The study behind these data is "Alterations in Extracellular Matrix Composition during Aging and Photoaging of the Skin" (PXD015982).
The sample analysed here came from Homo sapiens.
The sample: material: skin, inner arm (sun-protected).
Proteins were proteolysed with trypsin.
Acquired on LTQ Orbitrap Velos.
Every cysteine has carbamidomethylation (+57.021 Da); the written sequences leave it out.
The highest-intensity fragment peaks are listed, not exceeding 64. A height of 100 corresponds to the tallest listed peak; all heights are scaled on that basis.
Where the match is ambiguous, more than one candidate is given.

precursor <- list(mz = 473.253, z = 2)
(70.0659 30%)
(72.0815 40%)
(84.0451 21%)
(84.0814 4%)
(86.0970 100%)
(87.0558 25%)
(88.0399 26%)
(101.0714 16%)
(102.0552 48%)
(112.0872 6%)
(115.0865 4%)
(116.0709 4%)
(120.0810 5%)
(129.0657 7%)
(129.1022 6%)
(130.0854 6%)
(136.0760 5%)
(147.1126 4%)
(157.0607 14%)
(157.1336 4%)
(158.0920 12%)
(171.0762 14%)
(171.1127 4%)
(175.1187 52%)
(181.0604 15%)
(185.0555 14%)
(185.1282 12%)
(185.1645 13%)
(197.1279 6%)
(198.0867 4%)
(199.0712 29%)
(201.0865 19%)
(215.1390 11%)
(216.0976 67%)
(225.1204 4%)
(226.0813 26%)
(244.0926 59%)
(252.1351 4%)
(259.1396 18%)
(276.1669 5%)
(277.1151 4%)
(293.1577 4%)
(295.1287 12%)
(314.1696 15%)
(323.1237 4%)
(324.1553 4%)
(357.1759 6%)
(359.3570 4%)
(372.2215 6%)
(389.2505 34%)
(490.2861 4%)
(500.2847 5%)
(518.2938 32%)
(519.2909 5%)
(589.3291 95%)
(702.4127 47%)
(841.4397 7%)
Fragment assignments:
| m/z | ion |
|---|---|
| 175.1187 | y1 |
| 276.1669 | y2 |
| 389.2505 | y3 |
| 518.2938 | y4 |
| 589.3291 | y5 |
| 702.4127 | y6 |
| 244.0926 | b2 |
| 357.1759 | b3 |
| 158.0920 | y1-NH3 |
| 259.1396 | y2-NH3 |
| 372.2215 | y3-NH3 |
| 500.2847 | y4-H2O |
| 226.0813 | b2-H2O |
| 87.0558 | a1 |
| 216.0976 | a2 |
| 157.1336 | internal IA-CO |
| 185.1282 | internal IA |
| 197.1279 | internal LT-H2O |
| 201.0865 | internal AE |
| 215.1390 | internal LT |
| 314.1696 | internal EIA |
| 84.0451 | Imm-E-H2O |
| 86.0970 | Imm-L/I |
| 102.0552 | Imm-E |
| 112.0872 | Imm-R-NH3 |
Suggested sequence: NEIAELTR 99%
PTMs: none
Formula: C39H68N12O15
Monoisotopic mass: 944.4927 Da
Intensity explained: 70%
Backbone bonds with an ion: 6 of 7
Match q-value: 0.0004
Residues the ladder does not order: N1-E2